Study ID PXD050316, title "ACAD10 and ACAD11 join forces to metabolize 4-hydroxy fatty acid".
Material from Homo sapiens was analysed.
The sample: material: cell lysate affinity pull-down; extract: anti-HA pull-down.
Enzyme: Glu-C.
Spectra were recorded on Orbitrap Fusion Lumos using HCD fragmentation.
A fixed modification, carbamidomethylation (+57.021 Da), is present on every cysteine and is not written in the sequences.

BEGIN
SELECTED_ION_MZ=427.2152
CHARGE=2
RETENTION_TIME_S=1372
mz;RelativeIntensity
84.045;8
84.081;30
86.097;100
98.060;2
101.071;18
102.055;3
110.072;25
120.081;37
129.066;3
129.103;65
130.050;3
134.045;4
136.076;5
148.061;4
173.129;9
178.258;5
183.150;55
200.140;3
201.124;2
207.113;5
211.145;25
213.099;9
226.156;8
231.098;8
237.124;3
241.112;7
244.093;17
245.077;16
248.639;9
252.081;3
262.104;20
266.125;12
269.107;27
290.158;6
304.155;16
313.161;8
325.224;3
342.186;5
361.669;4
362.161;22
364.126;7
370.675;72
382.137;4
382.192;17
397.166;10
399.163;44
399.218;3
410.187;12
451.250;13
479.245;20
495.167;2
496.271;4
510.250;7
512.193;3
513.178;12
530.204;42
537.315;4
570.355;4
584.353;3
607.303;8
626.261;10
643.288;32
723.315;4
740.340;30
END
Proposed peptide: LPIMHQD, very strong, 99%
Matched intensity: 70%
Cleavages seen: 6 of 6
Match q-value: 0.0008
Precursor neutral mass: 852.416 Da
Fragment annotation:
ion	m/z
y1+	134.045
y2+	262.104
y3+	399.163
y4+	530.204
y5+	643.288
y6+	740.340
y6++	370.675
b2+	211.145
y2-H2O+	244.093
y2-NH3+	245.077
y3-NH3+	382.137
y4-H2O+	512.193
y4-NH3+	513.178
y5-NH3+	626.261
y6-NH3+	723.315
y6-H2O++	361.669
y6-NH3++	362.161
a2+	183.150
int MH-CO	241.112
int HQ	266.125
int MH	269.107
int PIM	342.186
int IMH	382.192
int MHQ	397.166
int PIMH	479.245
int IMHQ	510.250
int PIMHQ	607.303
imm. Q-NH3	84.045
imm. L/I	86.097
imm. Q	101.071
imm. H	110.072